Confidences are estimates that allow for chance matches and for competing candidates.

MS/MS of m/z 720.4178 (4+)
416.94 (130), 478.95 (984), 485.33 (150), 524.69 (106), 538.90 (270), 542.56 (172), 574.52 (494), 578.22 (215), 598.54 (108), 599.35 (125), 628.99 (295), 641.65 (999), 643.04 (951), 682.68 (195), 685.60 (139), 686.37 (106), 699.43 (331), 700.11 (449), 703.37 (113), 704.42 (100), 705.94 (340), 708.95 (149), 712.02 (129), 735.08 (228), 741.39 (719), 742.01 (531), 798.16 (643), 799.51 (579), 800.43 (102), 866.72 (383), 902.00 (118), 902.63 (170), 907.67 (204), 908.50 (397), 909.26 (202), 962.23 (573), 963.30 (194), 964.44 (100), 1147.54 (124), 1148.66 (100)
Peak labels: 478.95 -> y7^2, 641.65 -> y10^2 +PLD, 705.94 -> y11^2 +E, 741.39 -> y12^2 +A, 798.16 -> y13^2 +L, 866.72 -> y14^2 +H, 578.22 -> y14^3, 902.00 -> y15^2 +A, 416.94 -> b3^2 +(+229.16)-MK(+229.16)N, 538.90 -> b5^2 +PF, 1147.54 -> b6 +A, 574.52 -> b6^2, 643.04 -> b7^2 +H, 699.43 -> b8^2 +L, 735.08 -> b9^2 +A, 799.51 -> b10^2 +E, 962.23 -> b13^2 +PLD, 1148.66 -> b6+i
Possible identities:
1) (+229.16)-MK(+229.16)NPFAHLAEPLDAAQPGK(+229.16)R [90%]
Elemental formula: C121[13C]12H215N32[15N]3O33S | Calculated mass: 2877.6256 Da | Mass error: +5.7 ppm | Intensity explained: 66% | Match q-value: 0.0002 | Protein match: Cytoplasmic aconitate hydratase (Aco1, P28271) | Position in protein: 1-20 | Taxon: Mus musculus | Stretches of unproven order: M1-N3, P4-F5, P11-D13, A14-R20

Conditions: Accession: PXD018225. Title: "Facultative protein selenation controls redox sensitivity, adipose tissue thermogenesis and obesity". Species sampled: Mus musculus. For digestion, trypsin was used. MS2 spectra: CID, acquired on LTQ Orbitrap Velos. Fragment tolerance: 0.5 m/z.